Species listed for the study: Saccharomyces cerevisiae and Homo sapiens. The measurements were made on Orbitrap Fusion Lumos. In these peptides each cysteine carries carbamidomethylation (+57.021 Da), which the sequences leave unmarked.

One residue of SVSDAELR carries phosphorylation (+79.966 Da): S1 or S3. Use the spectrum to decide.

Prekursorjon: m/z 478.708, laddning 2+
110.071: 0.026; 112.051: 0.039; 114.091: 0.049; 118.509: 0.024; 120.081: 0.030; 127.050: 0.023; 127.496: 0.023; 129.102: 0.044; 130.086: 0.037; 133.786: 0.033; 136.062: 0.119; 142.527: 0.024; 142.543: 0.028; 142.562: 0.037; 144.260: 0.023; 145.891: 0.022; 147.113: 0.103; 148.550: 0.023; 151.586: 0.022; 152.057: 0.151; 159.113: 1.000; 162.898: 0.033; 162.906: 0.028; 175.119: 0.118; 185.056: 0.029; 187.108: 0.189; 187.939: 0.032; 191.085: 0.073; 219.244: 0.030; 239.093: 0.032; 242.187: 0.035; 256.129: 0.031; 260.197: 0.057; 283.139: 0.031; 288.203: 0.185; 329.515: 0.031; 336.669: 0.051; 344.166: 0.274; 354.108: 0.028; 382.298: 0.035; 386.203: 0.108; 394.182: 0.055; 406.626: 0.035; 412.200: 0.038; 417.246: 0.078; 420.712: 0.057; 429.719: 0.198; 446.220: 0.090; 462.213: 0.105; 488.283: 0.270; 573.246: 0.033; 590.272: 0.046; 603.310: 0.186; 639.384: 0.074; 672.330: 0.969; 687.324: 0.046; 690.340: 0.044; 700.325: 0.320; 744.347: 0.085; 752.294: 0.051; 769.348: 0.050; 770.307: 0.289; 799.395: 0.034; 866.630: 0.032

The site is S3, that is, SVS(ph)DAELR. S3, not S1, is consistent with b2 at 187.108 and y6 at 770.307.

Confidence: 99%
Fragment ions:
m/z 159.113: a2
m/z 175.119: y1
m/z 187.108: b2
m/z 256.129: b3-H3PO4
m/z 288.203: y2
m/z 336.669: y6-H3PO4^2+
m/z 354.108: b3
m/z 386.203: y7-H3PO4^2+
m/z 417.246: y3
m/z 429.719: prec-H3PO4^2+
m/z 488.283: y4
m/z 603.310: y5
m/z 672.330: y6-H3PO4
m/z 752.294: y6-H2O
m/z 770.307: y6